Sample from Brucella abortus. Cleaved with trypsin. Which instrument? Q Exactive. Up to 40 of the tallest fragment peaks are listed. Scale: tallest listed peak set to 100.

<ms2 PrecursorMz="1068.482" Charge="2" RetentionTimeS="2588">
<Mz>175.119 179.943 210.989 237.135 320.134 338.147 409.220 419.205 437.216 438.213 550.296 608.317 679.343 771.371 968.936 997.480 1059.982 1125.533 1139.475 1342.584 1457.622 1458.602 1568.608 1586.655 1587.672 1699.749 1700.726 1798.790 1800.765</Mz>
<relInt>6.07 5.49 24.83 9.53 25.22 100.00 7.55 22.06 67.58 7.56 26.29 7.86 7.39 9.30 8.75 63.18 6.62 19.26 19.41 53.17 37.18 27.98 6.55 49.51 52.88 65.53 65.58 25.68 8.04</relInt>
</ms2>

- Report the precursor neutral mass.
  By the relation M = (m/z − 1.00728) × 2, M is 2134.949 Da.

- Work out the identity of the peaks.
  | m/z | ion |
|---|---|
| 175.119 | y1 |
| 608.317 | y6 |
| 771.371 | y7 |
| 997.480 | y9 |
| 1125.533 | y11 |
| 1342.584 | y13 |
| 1457.622 | y14 |
| 1586.655 | y15 |
| 1699.749 | y16 |
| 1798.790 | y17 |
| 338.147 | b3 |
| 437.216 | b4 |
| 550.296 | b5 |
| 679.343 | b6 |
| 1139.475 | b11 |
| 320.134 | b3-H2O |
| 419.205 | b4-H2O |
| 409.220 | a4 |
| 1059.982 | precursor-NH3^2 |
| 237.135 | HV internal |

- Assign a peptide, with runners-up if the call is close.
  EAHVIEDGC[Carbamidomethyl]GAPEYFTGGAR 99%

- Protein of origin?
  L-threonine aldolase (BruAb2_0052, Q57A31), residues 82 to 101.

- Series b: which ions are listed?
  b3, b4, b5, b6 and b11.

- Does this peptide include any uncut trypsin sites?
  No.

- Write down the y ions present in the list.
  y1, y6, y7, y9, y11, y13, y14, y15, y16 and y17.